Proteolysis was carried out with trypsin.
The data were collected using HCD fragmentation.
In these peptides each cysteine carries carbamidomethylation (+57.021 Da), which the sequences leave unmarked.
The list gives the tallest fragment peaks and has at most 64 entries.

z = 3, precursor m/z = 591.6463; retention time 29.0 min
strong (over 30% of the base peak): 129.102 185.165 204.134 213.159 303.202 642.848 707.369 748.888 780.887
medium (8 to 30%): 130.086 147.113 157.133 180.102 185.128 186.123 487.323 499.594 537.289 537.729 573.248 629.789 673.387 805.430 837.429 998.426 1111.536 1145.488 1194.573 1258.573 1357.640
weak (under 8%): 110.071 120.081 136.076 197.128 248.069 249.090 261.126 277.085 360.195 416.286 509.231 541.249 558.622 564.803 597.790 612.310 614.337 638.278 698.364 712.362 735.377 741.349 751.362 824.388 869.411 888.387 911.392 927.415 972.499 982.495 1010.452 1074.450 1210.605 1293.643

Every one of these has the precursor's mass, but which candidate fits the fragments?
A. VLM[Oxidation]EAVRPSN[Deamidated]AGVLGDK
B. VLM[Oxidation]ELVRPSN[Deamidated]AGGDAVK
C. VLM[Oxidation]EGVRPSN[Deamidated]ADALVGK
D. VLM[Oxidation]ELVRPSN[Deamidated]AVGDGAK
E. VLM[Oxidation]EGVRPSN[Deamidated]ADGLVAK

It's C: VLM[Oxidation]EGVRPSN[Deamidated]ADALVGK. The number of matched b and y ions is 7 for A, 7 for B, 16 for C, 7 for D and 12 for E.

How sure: 0.95
Fragment assignments:
y1-H2O: 129.102
y1-NH3: 130.086
y1: 147.113
internal AL-CO: 157.133
internal AL: 185.128
a2: 185.165
y2-H2O: 186.123
y2: 204.134
b2: 213.159
internal M[Oxidation]E-CO: 249.090
internal LM[Oxidation]: 261.126
internal M[Oxidation]E: 277.085
y3: 303.202
b3: 360.195
y4: 416.286
y5: 487.323
y16+++: 558.622
y11++: 564.803
y12++: 614.337
y13++: 642.848
y7: 673.387
y14-H2O++: 698.364
y14++: 707.369
y15-CH4SO++: 748.888
y15++: 780.887
y16-CH4SO++: 805.430
y16++: 837.429
y10: 972.499
b13-CH4SO: 1293.643
b13: 1357.640